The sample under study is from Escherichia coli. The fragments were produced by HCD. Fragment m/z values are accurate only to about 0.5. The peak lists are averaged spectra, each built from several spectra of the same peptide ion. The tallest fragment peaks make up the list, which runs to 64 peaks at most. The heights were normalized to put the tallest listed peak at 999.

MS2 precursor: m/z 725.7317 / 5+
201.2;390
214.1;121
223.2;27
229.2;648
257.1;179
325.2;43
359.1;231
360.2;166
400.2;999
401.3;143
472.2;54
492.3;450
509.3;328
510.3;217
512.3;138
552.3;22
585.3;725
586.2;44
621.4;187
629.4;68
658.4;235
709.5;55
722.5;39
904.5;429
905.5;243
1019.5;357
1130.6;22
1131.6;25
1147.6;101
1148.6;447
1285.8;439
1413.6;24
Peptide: LDAATMQQPVSDADIQSYYDQHQDQFTQPQR
ID confidence: probable
Mods: none
Chemical formula: C154H230N44O56S
Share of listed intensity explained: 61%
Cleavages seen: 8 of 30
Stretches of unproven order: L1-D2, A3-T5, M6-V10, S11-H22, Q25-F26, T27-Q28, P29-R31
Interpreted peaks: 201.2: a(2); 229.2: b(2); 400.2: y(3); 401.3: y(3) M+1; 472.2: b(5); 585.3: b(6)-H2O; 586.2: b(6)-H2O M+1; 629.4: y(5); 904.5: y(7); 905.5: y(7) M+1; 1019.5: y(8); 1130.6: y(9)-NH3; 1147.6: y(9); 1285.8: y(21)++